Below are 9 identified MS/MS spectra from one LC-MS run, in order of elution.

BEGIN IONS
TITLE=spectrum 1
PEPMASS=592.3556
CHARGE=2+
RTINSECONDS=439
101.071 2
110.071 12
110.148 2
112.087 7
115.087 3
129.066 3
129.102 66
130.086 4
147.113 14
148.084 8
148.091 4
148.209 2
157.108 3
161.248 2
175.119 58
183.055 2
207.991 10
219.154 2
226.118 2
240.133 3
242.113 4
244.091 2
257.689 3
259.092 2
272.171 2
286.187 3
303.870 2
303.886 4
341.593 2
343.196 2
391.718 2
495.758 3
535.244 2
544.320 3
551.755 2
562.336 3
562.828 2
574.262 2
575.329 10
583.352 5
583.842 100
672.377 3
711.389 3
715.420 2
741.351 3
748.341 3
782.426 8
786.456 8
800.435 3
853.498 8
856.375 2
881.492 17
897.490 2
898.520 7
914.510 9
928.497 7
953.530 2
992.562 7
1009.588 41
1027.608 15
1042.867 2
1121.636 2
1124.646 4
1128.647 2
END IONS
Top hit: RLQAAGNAVKR, probability 99%
Monoisotopic mass: 1182.6945 Da
Mass error: +1.8 ppm
Bond coverage: 8 of 10
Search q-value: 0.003
Residues the ladder does not order: A5-N7
Explained peaks: 583.842 precursor-17^2, 175.119 y1, 1009.588 b10, 881.492 b9, 1027.608 y10, 914.510 y9, 782.426 b8, 786.456 y8, 853.498 a9, 992.562 b10-17, 112.087 imm. R-17, 583.352 precursor-18^2, 157.108 y1-18, 129.066 AG internal, 286.187 y2-17, 711.389 b7, 897.490 y9-17, 101.071 imm. Q, 715.420 y7, 391.718 b8^2

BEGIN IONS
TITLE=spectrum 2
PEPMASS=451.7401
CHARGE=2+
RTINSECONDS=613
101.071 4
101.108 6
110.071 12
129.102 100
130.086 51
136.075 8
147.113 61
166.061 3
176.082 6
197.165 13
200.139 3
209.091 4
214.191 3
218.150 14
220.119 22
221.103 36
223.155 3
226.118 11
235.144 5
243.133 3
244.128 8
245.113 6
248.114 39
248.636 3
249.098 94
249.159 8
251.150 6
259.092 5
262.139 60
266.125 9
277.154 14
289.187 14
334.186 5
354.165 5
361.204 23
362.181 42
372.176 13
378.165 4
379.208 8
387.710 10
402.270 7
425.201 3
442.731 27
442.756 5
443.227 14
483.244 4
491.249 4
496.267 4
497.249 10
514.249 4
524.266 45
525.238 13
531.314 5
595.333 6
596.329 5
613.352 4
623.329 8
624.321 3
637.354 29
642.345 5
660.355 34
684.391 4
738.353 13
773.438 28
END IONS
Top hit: QHLYVDK, probability 99%
Monoisotopic mass: 901.4658 Da
Mass error: -0.1 ppm
Bond coverage: 6 of 6
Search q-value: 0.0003
Residues the ladder does not order: none
Explained peaks: 129.102 y1-18, 249.098 b2-17, 147.113 y1, 262.139 y2, 130.086 y1-17, 524.266 y4, 362.181 b3-17, 248.114 b2-18, 637.354 y5, 442.731 precursor-18^2, 361.204 y3, 443.227 precursor-17^2, 277.154 LY internal, 738.353 b6-18, 110.071 imm. H, 387.710 y6^2, 266.125 b2, 249.159 LY-28 internal, 244.128 y2-18, 136.075 imm. Y, 623.329 b5-18, 379.208 b3, 101.108 imm. K, 251.150 HL internal, 245.113 y2-17, 491.249 LYVD internal, 101.071 a1, 378.165 YVD internal, 223.155 HL-28 internal
Apparently also in the isolation window: KIEEIAAK/2 at m/z 451.27, with 218.150 y2, 289.187 y3, 402.270 y4, 531.314 y5, 613.352 b5, 660.355 y6, 684.391 b6, 773.438 y7

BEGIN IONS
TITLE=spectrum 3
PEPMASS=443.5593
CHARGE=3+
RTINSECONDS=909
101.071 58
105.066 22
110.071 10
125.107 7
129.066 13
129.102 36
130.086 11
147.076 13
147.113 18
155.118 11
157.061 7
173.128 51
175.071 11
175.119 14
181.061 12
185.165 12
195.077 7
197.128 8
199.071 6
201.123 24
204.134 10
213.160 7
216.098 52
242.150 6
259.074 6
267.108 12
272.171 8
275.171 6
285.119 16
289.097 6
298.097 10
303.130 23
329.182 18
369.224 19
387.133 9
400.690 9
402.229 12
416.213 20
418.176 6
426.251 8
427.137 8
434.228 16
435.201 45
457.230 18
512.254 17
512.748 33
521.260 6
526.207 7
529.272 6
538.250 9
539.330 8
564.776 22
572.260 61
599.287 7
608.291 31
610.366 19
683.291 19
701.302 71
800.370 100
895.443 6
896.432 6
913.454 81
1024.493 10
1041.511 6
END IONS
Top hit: LSSQLVEHC(+57.02)QK, probability 99%
Monoisotopic mass: 1327.6554 Da
Mass error: +0.5 ppm
Bond coverage: 10 of 10
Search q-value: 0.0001
Residues the ladder does not order: none
Explained peaks: 800.370 y6, 913.454 y7, 701.302 y5, 572.260 y4, 101.071 imm. Q, 216.098 SQ internal, 173.128 a2, 435.201 y3, 129.102 y1-18, 512.748 y8-17^2, 608.291 y10^2, 201.123 b2, 303.130 SSQ internal, 564.776 y9^2, 416.213 b4, 683.291 y5-18, 329.182 SQL internal, 147.113 y1, 457.230 y7^2, 512.254 y8-18^2, 285.119 SSQ-18 internal, 147.076 SS-28 internal, 267.108 EH internal, 185.165 LV-28 internal, 130.086 y1-17, 175.071 SS internal, 1024.493 y8-17, 110.071 imm. H, 298.097 HC(+57.02) internal, 400.690 y6^2, 427.137 EHC(+57.02) internal, 157.061 SS-18 internal, 599.287 y10-18^2, 526.207 VEHC(+57.02) internal, 213.160 LV internal, 242.150 QL internal, 521.260 y8^2, 895.443 y7-18, 418.176 y3-17, 1041.511 y8, 289.097 C(+57.02)Q internal, 896.432 y7-17, 275.171 y2

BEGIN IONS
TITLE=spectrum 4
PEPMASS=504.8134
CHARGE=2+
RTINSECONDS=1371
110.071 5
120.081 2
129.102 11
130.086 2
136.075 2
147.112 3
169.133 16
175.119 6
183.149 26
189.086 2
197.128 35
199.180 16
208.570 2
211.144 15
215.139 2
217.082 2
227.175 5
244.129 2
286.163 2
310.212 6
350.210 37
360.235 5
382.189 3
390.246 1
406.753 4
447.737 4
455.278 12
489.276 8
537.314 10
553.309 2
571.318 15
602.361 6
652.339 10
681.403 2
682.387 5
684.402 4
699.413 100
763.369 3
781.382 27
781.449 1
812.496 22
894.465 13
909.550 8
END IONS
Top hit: VPLPIEGRK, probability 99%
Monoisotopic mass: 1007.6128 Da
Mass error: -0.5 ppm
Bond coverage: 7 of 8
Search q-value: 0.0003
Residues the ladder does not order: G7-R8
Explained peaks: 699.413 y6, 350.210 y6^2, 197.128 b2, 183.149 PL-28 internal, 812.496 y7, 169.133 a2, 211.144 PL internal, 455.278 y8^2, 129.102 y1-18, 909.550 y8, 489.276 y4, 310.212 b3, 602.361 y5, 360.235 y3, 682.387 y6-17, 406.753 y7^2, 147.112 y1, 553.309 PIEGR internal, 130.086 y1-17, 681.403 y6-18

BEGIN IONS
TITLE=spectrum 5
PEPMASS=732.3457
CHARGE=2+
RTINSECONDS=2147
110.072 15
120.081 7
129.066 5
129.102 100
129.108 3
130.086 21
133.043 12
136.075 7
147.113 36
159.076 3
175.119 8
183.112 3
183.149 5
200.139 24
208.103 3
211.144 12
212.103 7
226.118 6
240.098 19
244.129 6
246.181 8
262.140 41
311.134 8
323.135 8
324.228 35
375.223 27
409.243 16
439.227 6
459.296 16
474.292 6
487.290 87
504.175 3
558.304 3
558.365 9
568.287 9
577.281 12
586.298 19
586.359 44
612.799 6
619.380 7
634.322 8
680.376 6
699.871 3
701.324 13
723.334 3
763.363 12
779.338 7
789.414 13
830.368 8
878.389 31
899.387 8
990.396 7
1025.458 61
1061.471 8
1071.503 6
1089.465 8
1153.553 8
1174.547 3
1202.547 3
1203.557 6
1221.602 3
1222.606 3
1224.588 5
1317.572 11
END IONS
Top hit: (-17.03)-QQAKFDEC(+57.02)VLDK, probability 99%
Monoisotopic mass: 1462.6762 Da
Mass error: +0.4 ppm
Bond coverage: 10 of 11
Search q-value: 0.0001
Residues the ladder does not order: Q1-Q2
Explained peaks: 129.102 y1-18, 1025.458 y8, 262.140 y2, 147.113 y1, 878.389 y7, 375.223 y3, 200.139 AK internal, 130.086 y1-17, 240.098 b2, 586.298 b5, 701.324 b6, 577.281 y9^2, 763.363 y6, 133.043 imm. C(cam), 1317.572 b11, 568.287 b5-18, 634.322 y5, 311.134 b3, 1153.553 y9, 830.368 b7, 1061.471 a9, 1089.465 b9, 120.081 imm. F, 990.396 b8, 212.103 a2, 439.227 b4, 474.292 y4, 244.129 y2-18, 612.799 y10^2, 1224.588 y10, 558.304 a5, 723.334 precursor-18^2, 1174.547 a10, 504.175 DEC(+57.02)V internal, 1202.547 b10

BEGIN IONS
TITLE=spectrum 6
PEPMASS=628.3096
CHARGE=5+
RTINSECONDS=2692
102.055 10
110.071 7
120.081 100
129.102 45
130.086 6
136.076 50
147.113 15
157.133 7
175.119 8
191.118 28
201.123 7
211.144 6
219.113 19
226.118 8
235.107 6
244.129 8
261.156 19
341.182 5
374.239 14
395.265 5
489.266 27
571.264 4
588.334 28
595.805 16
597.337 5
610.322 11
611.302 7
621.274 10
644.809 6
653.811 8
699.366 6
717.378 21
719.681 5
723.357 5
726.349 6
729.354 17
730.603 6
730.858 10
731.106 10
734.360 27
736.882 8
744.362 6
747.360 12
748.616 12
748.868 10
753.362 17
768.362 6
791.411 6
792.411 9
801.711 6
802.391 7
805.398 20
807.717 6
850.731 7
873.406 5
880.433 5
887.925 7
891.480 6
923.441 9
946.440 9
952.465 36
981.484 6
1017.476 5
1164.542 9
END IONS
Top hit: FAIYRWDPDKAGDKPHMQTYEVDLNK, probability 99%
Monoisotopic mass: 3136.5077 Da
Mass error: +1.3 ppm
Bond coverage: 14 of 25
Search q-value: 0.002
Residues the ladder does not order: F1-A2, I3-D7, P8-D9, G12-D13, K14-Q18
Explained peaks: 120.081 imm. F, 136.076 imm. Y, 129.102 y1-18, 952.465 b7, 588.334 y5, 191.118 a2, 489.266 y4, 717.378 y6, 219.113 b2, 261.156 y2, 729.354 y19^3, 753.362 b19^3, 147.113 y1, 374.239 y3, 102.055 imm. E, 621.274 YRWD internal, 923.441 y16^2, 1164.542 b9, 244.129 y2-17, 850.731 b21^3, 887.925 y15^2, 110.071 imm. H, 807.717 b20^3, 130.086 y1-17, 981.484 y8, 768.362 b13^2, 699.366 y6-18, 880.433 y7, 719.681 b18^3, 341.182 PDK internal

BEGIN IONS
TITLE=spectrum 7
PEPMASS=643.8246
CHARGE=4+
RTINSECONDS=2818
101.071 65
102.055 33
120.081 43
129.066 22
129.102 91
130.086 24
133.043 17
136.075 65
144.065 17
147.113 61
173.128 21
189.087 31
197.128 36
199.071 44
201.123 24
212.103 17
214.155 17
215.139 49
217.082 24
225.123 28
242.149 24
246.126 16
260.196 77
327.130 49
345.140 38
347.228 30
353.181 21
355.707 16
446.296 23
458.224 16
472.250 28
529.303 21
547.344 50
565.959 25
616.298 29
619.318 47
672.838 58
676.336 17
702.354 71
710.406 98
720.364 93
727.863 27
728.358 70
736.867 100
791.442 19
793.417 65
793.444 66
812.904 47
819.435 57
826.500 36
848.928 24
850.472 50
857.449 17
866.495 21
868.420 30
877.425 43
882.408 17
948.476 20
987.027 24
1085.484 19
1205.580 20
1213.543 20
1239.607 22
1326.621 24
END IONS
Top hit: DRSIFTVEGAEKEDEGVYTVTVK, probability 99%
Monoisotopic mass: 2571.2704 Da
Mass error: -0.4 ppm
Bond coverage: 14 of 22
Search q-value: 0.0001
Residues the ladder does not order: D1-I4, G9-E11, E13-E15, T21-V22
Explained peaks: 710.406 y6, 720.364 b6, 129.102 y1-18, 702.354 b6-18, 101.071 GA-28 internal, 136.075 imm. Y, 147.113 y1, 819.435 b7, 547.344 y5, 215.139 y4-17^2, 812.904 y15^2, 619.318 b5, 877.425 y16^2, 120.081 imm. F, 102.055 imm. E, 347.228 y3, 868.420 y16-18^2, 472.250 b4, 130.086 y1-17, 201.123 SI internal, 446.296 y4, 1239.607 y11, 129.066 GA internal, 173.128 SI-28 internal, 866.495 y8, 1205.580 b11, 948.476 b8, 791.442 a7, 882.408 b16^2, 355.707 y6^2, 458.224 AEKE internal

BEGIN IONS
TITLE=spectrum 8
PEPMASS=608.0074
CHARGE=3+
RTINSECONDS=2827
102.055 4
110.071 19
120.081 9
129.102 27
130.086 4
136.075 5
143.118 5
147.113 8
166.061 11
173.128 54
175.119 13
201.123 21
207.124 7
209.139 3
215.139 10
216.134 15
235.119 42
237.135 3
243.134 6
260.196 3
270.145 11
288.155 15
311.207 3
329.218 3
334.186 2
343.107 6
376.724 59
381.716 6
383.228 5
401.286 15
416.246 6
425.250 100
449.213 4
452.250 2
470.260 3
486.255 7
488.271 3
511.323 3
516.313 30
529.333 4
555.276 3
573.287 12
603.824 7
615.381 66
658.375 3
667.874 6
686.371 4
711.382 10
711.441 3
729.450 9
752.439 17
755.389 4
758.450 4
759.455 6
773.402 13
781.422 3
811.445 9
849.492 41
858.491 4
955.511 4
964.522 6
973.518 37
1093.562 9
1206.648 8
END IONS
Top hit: SLSLSKLEDPHVDIIR, probability 99%
Monoisotopic mass: 1820.9996 Da
Mass error: +0.4 ppm
Bond coverage: 12 of 15
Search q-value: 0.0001
Residues the ladder does not order: S1-L2, L4-S5
Explained peaks: 425.250 y7^2, 615.381 y5, 376.724 y6^2, 173.128 a2, 235.119 PH internal, 849.492 y7, 973.518 b9, 516.313 y4, 201.123 b2, 110.071 imm. H, 752.439 y6, 401.286 y3, 288.155 b3, 216.134 SK internal, 175.119 y1, 270.145 b3-18, 215.139 LE-28 internal, 811.445 y14^2, 1093.562 y9, 729.450 b7, 1206.648 y10, 603.824 y10^2, 207.124 PH-28 internal, 486.255 KLED internal, 243.134 LE internal, 667.874 y11^2, 964.522 y8, 416.246 y7-18^2, 383.228 b4-18, 955.511 b9-18, 102.055 imm. E, 858.491 b8, 449.213 DPHV internal, 237.135 HV internal, 711.441 b7-18, 470.260 b5-18, 329.218 LSK internal, 209.139 HV-28 internal, 311.207 LSK-18 internal, 488.271 b5, 334.186 PHV internal

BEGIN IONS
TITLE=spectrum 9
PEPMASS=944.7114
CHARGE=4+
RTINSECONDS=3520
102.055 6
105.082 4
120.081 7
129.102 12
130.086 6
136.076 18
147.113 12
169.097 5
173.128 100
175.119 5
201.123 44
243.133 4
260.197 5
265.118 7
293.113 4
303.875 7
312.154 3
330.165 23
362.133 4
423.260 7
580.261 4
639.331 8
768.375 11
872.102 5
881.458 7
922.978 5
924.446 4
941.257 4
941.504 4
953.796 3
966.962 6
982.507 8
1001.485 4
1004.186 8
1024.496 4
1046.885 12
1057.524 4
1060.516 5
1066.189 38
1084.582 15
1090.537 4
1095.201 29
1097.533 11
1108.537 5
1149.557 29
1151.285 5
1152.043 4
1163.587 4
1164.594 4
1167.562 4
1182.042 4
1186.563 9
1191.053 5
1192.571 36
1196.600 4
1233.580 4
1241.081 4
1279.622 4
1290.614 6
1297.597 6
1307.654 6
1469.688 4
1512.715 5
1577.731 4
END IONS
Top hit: SIEYSPQLEDAGSREFREVSEAVVDTLESEYLK, probability 99%
Monoisotopic mass: 3774.8112 Da
Mass error: +1.4 ppm
Bond coverage: 15 of 32
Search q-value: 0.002
Residues the ladder does not order: S1-I2, P6-D10, A11-A22, S29-E30
Explained peaks: 173.128 a2, 201.123 b2, 1066.189 y28^3, 1192.571 y31^3, 1149.557 y30^3, 1095.201 y29^3, 330.165 b3, 136.076 imm. Y, 129.102 y1-18, 147.113 y1, 768.375 y6, 1097.533 y9, 982.507 y8, 639.331 y5, 120.081 imm. F, 265.118 EY-28 internal, 423.260 y3, 881.458 y7, 1290.614 b23^2, 102.055 imm. E, 130.086 y1-17, 1307.654 y23^2, 872.102 y23^3, 260.197 y2, 1241.081 b22^2, 1196.600 y10, 243.133 IE internal, 293.113 EY internal, 580.261 b5, 312.154 b3-18

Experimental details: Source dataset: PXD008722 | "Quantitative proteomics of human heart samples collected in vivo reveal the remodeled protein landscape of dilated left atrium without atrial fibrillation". The material is from Homo sapiens. Sample details: material: right atrium biopsy; clinical group: mitral valve regurgitation; fraction: 4. Digestion of the proteins employed trypsin. Fragmentation was carried out by HCD, with Q Exactive as the instrument.